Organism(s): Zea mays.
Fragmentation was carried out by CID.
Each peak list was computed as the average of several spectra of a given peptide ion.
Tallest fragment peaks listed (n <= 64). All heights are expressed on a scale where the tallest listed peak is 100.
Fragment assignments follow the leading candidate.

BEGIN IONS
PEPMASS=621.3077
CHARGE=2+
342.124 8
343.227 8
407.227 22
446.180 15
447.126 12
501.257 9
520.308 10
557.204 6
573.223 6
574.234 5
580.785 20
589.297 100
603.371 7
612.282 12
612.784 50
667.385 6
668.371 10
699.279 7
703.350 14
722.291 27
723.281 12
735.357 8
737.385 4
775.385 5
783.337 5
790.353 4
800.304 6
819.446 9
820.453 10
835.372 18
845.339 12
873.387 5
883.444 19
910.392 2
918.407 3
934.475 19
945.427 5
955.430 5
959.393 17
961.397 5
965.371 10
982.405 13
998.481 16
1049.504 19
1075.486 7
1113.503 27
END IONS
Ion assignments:
407.227	y3 +M[+15.9949]LK
520.308	y4 +L
667.385	y5 +F
883.444	y7 +SE
998.481	y8 +D
1113.503	y9 +D
446.180	b4
722.291	b6 +EF
835.372	b7 +L
982.405	b8 +M[+15.9949]
343.227	y3-CH4SO
603.371	y5-CH4SO
819.446	y7-CH4SO
934.475	y8-CH4SO
1049.504	y9-CH4SO
342.124	b3-NH3
557.204	b5-H2O
918.407	b8-CH4SO
965.371	b8-NH3
589.297	prec-CH4SO++
612.282	prec-H2O++
612.784	prec-NH3++
447.126	internal DDSE
Best hit: KDDSEFLM[+15.9949]LK
Posterior probability: 99%
Modifications: oxidation on M8
Chemical formula: C54H88N12O19S
Monoisotopic mass: 1240.6009 Da
Order not shown by the fragments: L9-K10